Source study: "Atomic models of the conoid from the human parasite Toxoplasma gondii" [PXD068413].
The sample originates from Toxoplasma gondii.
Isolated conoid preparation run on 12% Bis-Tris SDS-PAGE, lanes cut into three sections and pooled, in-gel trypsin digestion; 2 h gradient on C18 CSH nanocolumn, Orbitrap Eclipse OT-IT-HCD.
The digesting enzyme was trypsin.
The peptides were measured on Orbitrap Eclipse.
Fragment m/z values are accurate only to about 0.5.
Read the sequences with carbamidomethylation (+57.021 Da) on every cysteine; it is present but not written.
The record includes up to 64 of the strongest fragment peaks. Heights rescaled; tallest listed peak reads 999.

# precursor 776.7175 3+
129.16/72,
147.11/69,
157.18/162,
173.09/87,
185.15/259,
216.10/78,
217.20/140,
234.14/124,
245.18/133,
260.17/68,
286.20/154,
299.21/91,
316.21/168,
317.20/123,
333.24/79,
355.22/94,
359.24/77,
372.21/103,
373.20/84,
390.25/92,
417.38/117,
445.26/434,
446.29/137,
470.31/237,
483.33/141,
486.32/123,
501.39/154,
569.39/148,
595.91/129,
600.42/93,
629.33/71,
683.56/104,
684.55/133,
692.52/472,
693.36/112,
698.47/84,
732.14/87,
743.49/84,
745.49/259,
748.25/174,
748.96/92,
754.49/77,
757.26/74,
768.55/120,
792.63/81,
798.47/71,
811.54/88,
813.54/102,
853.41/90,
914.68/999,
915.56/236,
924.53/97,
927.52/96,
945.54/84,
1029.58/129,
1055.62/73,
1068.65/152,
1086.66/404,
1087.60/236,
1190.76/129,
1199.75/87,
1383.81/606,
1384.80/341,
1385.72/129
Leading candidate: LATSQPFAEPSLGDTEDVHVSK (confidence 99%)
Mods: none | Formula: C101H158N26O37 | Mass error: +1.1 ppm | Explained intensity: 65% | Bond coverage: 16 of 21 | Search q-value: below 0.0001 | Protein match: Poly(ADP-ribose) polymerase and DNA-Ligase Zn-finger region domain-containing protein (TGME49_293510, A0A125YUF2) | Protein positions: 68-89 | Species: Toxoplasma gondii | Neutral mass: 2327.131 Da
Fragment assignments:
129.16/72 y1-H2O,
147.11/69 y1,
157.18/162 a2,
173.09/87 n/a,
185.15/259 b2,
216.10/78 y2-H2O,
217.20/140 y2-NH3,
234.14/124 y2,
245.18/133 n/a,
260.17/68 n/a,
286.20/154 b3,
299.21/91 n/a,
316.21/168 y3-NH3,
317.20/123 n/a,
333.24/79 y3,
355.22/94 b4-H2O,
359.24/77 n/a,
372.21/103 n/a,
373.20/84 n/a,
390.25/92 n/a,
417.38/117 n/a,
445.26/434 n/a,
446.29/137 n/a,
470.31/237 y4,
483.33/141 b5-H2O,
486.32/123 n/a,
501.39/154 b5,
569.39/148 y5,
595.91/129 n/a,
600.42/93 y11(2+),
629.33/71 n/a,
683.56/104 y13-H2O(2+),
684.55/133 y6,
692.52/472 y13(2+),
693.36/112 n/a,
698.47/84 n/a,
732.14/87 n/a,
743.49/84 n/a,
745.49/259 b7,
748.25/174 n/a,
748.96/92 n/a,
754.49/77 n/a,
757.26/74 y14(2+),
768.55/120 n/a,
792.63/81 y15(2+),
798.47/71 b8-H2O,
811.54/88 n/a,
813.54/102 y7,
853.41/90 n/a,
914.68/999 y8 or y17(2+),
915.56/236 n/a,
924.53/97 n/a,
927.52/96 b9-H2O,
945.54/84 b9,
1029.58/129 y9,
1055.62/73 n/a,
1068.65/152 y10-H2O,
1086.66/404 y10,
1087.60/236 y10 isotope,
1190.76/129 n/a,
1199.75/87 y11,
1383.81/606 y13,
1384.80/341 y13 isotope,
1385.72/129 n/a